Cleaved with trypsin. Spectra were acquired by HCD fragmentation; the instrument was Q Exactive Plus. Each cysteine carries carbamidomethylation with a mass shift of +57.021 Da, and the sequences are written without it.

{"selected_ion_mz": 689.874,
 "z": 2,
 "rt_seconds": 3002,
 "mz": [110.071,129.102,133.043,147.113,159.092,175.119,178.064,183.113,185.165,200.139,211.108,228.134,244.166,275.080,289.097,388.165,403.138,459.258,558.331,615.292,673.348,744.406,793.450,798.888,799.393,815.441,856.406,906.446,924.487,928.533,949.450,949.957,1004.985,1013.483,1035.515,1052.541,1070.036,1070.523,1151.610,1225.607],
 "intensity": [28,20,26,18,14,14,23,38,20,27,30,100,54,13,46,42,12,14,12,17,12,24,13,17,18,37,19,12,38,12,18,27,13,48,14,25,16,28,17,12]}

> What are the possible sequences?
LNVQMEYLLQK
Estimated confidence: 99%
Other possibilities: none close

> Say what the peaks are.
129.102: y1-H2O, 147.113: y1, 200.139: a2, 211.108: b2-NH3, 228.134: b2, 793.450: y6, 924.487: y7, 1035.515: y8-NH3, 1052.541: y8, 1151.610: y9